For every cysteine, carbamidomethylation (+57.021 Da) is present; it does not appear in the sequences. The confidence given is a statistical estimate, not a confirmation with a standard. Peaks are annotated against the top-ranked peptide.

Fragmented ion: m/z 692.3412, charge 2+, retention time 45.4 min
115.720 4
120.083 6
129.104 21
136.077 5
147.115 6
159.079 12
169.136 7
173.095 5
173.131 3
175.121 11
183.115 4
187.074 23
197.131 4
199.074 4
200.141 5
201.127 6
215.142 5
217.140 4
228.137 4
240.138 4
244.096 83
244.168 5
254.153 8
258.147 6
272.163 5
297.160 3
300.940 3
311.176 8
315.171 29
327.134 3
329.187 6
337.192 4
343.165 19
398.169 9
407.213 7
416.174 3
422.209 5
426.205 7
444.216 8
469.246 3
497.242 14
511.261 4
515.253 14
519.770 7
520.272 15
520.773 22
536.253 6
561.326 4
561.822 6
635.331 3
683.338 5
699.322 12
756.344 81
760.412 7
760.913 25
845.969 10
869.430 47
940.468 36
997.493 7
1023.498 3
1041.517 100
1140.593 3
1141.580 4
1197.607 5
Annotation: 136.077 = imm. Y; 159.079 = a2; 173.095 = int TA; 173.131 = int VT-CO; 175.121 = y1; 183.115 = int VT-H2O; 187.074 = b2; 201.127 = int VT; 228.137 = int AGV; 240.138 = int GVT-H2O; 244.096 = b3; 254.153 = int VTA-H2O; 258.147 = int GVT; 272.163 = int VTA; 315.171 = a4; 329.187 = int AGVT; 343.165 = b4; 407.213 = y3; 426.205 = b5-H2O; 444.216 = b5; 497.242 = b6-H2O; 515.253 = b6; 536.253 = y4; 683.338 = prec-H2O++; 699.322 = y5; 756.344 = y6; 869.430 = y7; 940.468 = y8; 1023.498 = y9-H2O; 1041.517 = y9; 1140.593 = y10; 1197.607 = y11
Potential peptides: {"DAGVTAIGYETMR": "99%"}
Modified residues: none; Precursor error: +12.9 ppm; Backbone bonds with an ion: 10 of 12; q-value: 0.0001; From protein: Alanine dehydrogenase (ald, A0AAW9JKQ8); Protein's organism: Carnobacterium maltaromaticum; Neutral mass: 1382.668 Da; Stretches of unproven order: D1-A2, T11-M12

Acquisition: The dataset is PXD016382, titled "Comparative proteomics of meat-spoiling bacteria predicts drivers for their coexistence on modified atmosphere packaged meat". The sample: material: bacterial cells; medium: meat simulation medium; time: exponential growth phase. For digestion, trypsin was used. Instrument and fragmentation method: Q Exactive HF-X, HCD.